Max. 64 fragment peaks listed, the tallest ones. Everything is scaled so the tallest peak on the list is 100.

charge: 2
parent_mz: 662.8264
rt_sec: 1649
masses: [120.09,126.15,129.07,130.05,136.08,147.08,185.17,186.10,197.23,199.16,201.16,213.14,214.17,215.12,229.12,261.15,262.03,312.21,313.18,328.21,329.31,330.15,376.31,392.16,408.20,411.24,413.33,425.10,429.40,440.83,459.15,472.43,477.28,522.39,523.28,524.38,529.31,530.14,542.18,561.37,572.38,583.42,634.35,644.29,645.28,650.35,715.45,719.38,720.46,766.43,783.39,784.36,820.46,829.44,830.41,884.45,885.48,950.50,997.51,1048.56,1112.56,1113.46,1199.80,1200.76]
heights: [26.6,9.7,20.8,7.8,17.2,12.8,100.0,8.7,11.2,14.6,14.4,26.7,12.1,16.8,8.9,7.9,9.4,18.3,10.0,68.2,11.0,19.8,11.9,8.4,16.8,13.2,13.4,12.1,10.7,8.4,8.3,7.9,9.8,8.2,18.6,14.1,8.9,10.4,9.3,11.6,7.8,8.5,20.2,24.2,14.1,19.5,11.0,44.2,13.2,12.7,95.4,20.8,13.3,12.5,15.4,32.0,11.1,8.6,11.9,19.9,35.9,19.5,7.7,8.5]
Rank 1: IVDLTPYM(ox)NKD
Reliability: 99%
Mods: oxidation on M8
Molecular formula: C58H93N13O20S
Calculated monoisotopic mass: 1323.6381 Da
Precursor mass error: +0.1 ppm
Intensity explained: 42%
Cleavages seen: 6 of 10
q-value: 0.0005
Protein match: Extracellular solute-binding protein family 1 (Ccel_1133, B8HZZ0)
Termini: one end was not made by the enzyme
Identified fragments: 136.08 (Y immonium); 185.17 (a2); 213.14 (b2); 328.21 (b3); 376.31 (y3); 413.33 (a4); 523.28 (y4); 783.39 (y6); 784.36 (y6 isotope); 884.45 (y7); 885.48 (y7 isotope); 997.51 (y8); 1112.56 (y9); 1113.46 (y9 isotope)

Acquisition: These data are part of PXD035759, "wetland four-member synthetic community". The sample: organism: Ruminiclostridium cellulolyticum + Desulfovibrio vulgaris + Methanospirillum hungatei + Methanosaeta concilii; strain: H10 + Hildenborough + JF-1 + GP6; material: cells (quad-culture cell pellet); medium: modified VM medium with 10 g/L cellulose. Protein cleavage by trypsin. Tandem mass spectra were obtained on LTQ Orbitrap Elite by means of HCD fragmentation. Expect fragment mass errors of up to 0.5 m/z.